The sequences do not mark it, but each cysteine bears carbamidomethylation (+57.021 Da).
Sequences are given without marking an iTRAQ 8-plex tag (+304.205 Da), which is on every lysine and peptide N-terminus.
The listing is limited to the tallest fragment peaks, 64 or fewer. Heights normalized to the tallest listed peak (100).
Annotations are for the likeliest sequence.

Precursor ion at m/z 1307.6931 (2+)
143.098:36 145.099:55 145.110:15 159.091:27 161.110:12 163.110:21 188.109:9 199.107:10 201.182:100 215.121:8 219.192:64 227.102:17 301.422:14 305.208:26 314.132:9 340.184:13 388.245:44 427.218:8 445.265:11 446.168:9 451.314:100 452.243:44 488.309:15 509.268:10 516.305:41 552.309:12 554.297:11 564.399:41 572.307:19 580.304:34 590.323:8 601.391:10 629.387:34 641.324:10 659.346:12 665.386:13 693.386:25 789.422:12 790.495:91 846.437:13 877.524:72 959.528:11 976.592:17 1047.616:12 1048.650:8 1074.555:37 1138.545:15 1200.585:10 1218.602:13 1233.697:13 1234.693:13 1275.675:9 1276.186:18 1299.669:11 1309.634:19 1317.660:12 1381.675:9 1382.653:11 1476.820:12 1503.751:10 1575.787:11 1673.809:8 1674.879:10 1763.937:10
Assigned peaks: immonium W (159.091); whole tag (305.208); internal-SPE (314.132); internal-PEL (340.184); internal-SPEL (427.218); b2-CH4SO (445.265); internal-CGLD (446.168); y1 (451.314); b1 (452.243); b2 (509.268); b3-CH4SO (516.305); a3 (552.309); y2 (564.399); b3 (580.304); b4-CH4SO (629.387); b4 (693.386); b5-CH4SO (789.422); y4 (790.495); b6-CH4SO (846.437); y5 (877.524); b7-CH4SO (959.528); y6 (976.592); y7 (1047.616); b8-CH4SO (1074.555); b8 (1138.545); b10-CH4SO (1218.602); y8 (1233.697); y8 13C (1234.693); b11-CH4SO (1317.660); b11 (1381.675); y11 (1476.820); b12-CH4SO (1503.751)
Top hit: M(+15.99)GAICGLDGSVWAVSPELK
How sure: 99%
Cleavages seen: 12 of 18; Observed mass: 2613.372 Da; Order not fixed by the main ion series: C5-D8, G9-V11, P16-E17

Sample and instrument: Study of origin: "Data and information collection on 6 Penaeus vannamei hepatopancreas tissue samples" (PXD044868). Sample organism: Penaeus vannamei. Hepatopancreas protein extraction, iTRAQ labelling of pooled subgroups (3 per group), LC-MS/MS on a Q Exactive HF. Sample conditions: material: hepatopancreas; treatment: white spot syndrome virus infection; time: 12 h post infection. Digestion was done with trypsin. The peptides were measured on Q Exactive HF.